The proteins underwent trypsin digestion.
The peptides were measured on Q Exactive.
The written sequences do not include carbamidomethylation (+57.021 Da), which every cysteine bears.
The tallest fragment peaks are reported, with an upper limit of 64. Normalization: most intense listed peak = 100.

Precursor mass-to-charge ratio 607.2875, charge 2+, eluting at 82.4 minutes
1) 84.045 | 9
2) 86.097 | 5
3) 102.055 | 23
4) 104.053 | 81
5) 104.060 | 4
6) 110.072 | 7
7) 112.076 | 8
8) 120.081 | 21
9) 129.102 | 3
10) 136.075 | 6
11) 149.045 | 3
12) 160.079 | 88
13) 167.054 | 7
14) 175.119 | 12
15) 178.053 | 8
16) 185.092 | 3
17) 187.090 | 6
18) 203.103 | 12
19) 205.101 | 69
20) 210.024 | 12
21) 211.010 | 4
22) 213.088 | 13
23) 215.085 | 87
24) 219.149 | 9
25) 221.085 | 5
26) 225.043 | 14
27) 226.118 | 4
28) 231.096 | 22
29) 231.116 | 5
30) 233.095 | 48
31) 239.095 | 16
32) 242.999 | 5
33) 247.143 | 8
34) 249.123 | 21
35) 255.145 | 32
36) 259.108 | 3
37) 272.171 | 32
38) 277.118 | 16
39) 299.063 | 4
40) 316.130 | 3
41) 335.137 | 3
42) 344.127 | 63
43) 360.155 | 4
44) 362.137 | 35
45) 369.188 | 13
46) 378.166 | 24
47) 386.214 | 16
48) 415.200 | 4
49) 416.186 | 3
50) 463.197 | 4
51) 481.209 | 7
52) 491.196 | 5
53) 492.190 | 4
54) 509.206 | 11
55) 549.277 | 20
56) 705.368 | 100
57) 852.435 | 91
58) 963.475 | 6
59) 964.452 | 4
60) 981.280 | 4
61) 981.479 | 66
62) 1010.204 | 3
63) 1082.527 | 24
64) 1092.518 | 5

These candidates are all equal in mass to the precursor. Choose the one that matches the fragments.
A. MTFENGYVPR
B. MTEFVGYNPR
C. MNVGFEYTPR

B

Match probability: 0.99
Assignments: 175.119 -> y1 | 272.171 -> y2 | 386.214 -> y3 | 549.277 -> y4 | 705.368 -> y6 | 852.435 -> y7 | 981.479 -> y8 | 1082.527 -> y9 | 233.095 -> b2 | 362.137 -> b3 | 509.206 -> b4 | 255.145 -> y2-NH3 | 369.188 -> y3-NH3 | 963.475 -> y8-H2O | 964.452 -> y8-NH3 | 215.085 -> b2-H2O | 344.127 -> b3-H2O | 491.196 -> b4-H2O | 205.101 -> a2 | 481.209 -> a4 | 203.103 -> int TE-CO | 213.088 -> int TE-H2O | 219.149 -> int FV-CO | 231.096 -> int TE | 247.143 -> int FV | 249.123 -> int EF-CO | 259.108 -> int EF-H2O | 277.118 -> int EF | 335.137 -> int GYN | 360.155 -> int TEF-H2O | 378.166 -> int TEF | 84.045 -> imm. E-H2O | 102.055 -> imm. E | 104.053 -> imm. M | 120.081 -> imm. F | 136.075 -> imm. Y